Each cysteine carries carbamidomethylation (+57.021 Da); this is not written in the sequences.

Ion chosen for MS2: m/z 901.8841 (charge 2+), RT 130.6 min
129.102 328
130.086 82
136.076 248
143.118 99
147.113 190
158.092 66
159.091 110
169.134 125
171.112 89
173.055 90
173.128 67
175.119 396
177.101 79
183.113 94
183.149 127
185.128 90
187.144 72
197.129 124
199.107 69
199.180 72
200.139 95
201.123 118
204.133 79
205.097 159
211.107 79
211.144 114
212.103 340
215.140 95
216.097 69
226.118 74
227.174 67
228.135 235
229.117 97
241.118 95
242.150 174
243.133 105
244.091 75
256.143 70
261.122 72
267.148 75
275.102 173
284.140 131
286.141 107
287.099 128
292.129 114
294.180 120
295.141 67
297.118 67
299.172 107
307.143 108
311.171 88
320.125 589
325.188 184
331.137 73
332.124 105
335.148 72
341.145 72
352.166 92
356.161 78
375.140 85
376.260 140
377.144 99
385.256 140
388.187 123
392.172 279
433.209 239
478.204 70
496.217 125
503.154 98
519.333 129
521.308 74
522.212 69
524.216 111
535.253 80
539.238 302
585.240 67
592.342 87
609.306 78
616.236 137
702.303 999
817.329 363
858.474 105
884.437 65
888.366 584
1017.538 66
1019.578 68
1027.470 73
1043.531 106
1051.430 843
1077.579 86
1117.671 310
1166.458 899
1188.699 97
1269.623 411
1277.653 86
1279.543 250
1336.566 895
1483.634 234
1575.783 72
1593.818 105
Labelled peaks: 136.08 [imm Y], 143.12 [int(GL-CO)], 158.09 [y1-NH3], 171.11 [int(GL)], 173.06 [b2], 175.12 [y1], 177.10 [int(GF-CO)], 201.12 [int(LD-CO)], 205.10 [int(GF)], 229.12 [int(LD)], 286.14 [int(GLD)], 292.13 [a3], 320.13 [b3], 335.15 [y2], 352.17 [int(GFF)], 392.17 [y3], 433.21 [int(FGLD)], 496.22 [a5], 522.21 [y4-NH3], 524.22 [b5], 539.24 [y4], 702.30 [y5], 817.33 [y6], 888.37 [y7], 1051.43 [y8], 1166.46 [y9], 1279.54 [y10], 1336.57 [y11], 1483.63 [y12]
Leading candidate: DGFFGLDYADYFGCR (prob. 90%)
Mods: only the fixed ones
Calculated monoisotopic mass: 1801.7406 Da
Share of listed intensity explained: 52%
Bonds covered: 13 of 14
Observed mass: 1801.754 Da

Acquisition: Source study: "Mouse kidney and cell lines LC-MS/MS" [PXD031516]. Organism(s): Mus musculus. The study characterises ZNG1 (a COG0523 GTPase) as a zinc metallochaperone that activates the zinc metalloprotease METAP1 and regulates cellular zinc homeostasis. Mouse tissues from wild-type and Zng1 knockout mice, some fed a low-zinc diet, were analysed by shotgun and targeted or data-independent proteomics. Only a single wild-type run is deposited here. Recorded for this sample: genotype: wild type. Protein cleavage by trypsin. Peptides were fragmented with HCD.